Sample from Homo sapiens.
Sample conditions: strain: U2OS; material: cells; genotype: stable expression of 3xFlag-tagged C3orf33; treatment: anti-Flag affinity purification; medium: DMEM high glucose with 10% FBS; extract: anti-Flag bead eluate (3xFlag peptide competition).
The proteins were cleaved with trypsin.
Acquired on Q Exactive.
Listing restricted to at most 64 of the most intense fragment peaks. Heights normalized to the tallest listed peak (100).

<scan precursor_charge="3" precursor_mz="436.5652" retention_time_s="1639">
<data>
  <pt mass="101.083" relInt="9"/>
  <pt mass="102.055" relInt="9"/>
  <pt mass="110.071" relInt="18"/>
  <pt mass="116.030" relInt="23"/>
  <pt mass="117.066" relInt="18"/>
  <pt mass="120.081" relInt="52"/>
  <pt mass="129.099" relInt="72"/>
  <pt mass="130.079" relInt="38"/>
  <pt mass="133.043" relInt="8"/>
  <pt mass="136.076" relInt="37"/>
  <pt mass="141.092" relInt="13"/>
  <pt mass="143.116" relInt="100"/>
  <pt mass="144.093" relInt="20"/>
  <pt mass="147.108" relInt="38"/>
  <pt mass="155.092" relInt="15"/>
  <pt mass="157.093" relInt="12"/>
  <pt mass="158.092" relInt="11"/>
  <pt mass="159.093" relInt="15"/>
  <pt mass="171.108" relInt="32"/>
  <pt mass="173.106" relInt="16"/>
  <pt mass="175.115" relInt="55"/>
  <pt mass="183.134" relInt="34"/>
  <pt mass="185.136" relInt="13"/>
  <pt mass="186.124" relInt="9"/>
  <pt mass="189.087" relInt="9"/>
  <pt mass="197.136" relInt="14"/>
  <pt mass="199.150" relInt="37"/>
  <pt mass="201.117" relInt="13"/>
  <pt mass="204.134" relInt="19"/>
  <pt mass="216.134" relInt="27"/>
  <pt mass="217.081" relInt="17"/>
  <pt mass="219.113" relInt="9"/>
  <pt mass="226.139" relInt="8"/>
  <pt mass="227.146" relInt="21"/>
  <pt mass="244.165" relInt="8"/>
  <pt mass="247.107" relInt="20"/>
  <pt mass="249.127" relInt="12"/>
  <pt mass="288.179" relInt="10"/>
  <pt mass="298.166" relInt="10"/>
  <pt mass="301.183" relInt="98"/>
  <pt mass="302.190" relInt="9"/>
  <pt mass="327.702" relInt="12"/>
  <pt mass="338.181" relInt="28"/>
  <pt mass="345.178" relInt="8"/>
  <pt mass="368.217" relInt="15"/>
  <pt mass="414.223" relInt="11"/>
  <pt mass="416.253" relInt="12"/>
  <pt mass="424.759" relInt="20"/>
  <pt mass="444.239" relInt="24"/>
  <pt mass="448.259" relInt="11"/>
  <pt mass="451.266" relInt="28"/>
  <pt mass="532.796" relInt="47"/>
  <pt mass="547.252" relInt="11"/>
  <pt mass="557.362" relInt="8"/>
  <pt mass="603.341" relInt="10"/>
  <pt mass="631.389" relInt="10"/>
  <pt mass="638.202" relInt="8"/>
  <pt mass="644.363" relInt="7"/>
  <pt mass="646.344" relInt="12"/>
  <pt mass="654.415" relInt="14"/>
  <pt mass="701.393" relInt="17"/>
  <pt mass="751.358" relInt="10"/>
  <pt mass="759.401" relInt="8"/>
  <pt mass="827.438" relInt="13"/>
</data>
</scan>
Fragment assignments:
y2	204.13
y3	301.18
y4	448.26
y7	751.36
b3	345.18
b4	444.24
b6	644.36
b7	759.40
y2-H2O	186.12
a4	416.25
immonium F	120.08
Leading candidate: KTDVISDTFPGK
Confidence: 0.99
Modifications: none
Monoisotopic mass: 1306.6769 Da
Precursor mass error: -2.4 ppm
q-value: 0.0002
Order not shown by the fragments: K1-D3, G11-K12